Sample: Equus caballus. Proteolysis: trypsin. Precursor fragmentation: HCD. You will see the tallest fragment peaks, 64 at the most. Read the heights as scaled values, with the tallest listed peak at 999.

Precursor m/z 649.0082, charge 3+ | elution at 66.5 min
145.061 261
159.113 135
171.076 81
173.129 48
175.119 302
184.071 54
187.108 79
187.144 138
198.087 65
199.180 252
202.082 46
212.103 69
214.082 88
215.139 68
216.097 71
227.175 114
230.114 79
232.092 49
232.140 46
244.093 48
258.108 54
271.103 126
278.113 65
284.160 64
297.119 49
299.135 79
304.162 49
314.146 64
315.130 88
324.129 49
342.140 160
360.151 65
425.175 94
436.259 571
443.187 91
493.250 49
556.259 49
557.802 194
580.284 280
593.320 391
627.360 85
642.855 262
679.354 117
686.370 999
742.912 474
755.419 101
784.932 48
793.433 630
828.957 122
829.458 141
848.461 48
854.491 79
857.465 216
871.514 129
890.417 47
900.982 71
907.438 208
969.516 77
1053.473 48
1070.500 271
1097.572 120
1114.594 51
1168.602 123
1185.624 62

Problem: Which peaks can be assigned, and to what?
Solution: y13^2 = 686.37, y15^2 = 793.43, y7^2 = 436.26, y14^2 = 742.91, y11^2 = 593.32, y1 = 175.12, y12^2 = 642.86, b2 = 145.06, y17^2 = 857.47, y10^2 = 557.80, b5-H2O = 342.14, y16^2 isotope = 829.46, TL-CO internal = 187.14, SV-CO internal = 159.11, y7 = 871.51, b4-H2O = 271.10, y11-NH3 = 1168.60, y16^2 = 828.96, y10-NH3 = 1097.57, y6-NH3 = 755.42, b6-H2O = 443.19, b3-H2O = 214.08, AGAD internal = 315.13, y5-NH3 = 627.36, GAT internal = 230.11, SV internal = 187.11, y7-NH3 = 854.49, y8-NH3 = 969.52, SGA internal = 216.10, y18^2 = 900.98, GAT-H2O internal = 212.10, TL internal = 215.14, b5 = 360.15, SGA-H2O internal = 198.09, y11 = 1185.62, GSG-H2O internal = 184.07, y10 = 1114.59, b3 = 232.09, y2 = 304.16, GAD internal = 244.09, y17-H2O^2 = 848.46, GSG internal = 202.08

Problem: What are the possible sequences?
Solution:
* SGSGATLSVAGADVQALRER: 99%

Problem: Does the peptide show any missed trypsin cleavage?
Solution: Missed cleavages: 1; C-terminal to R18.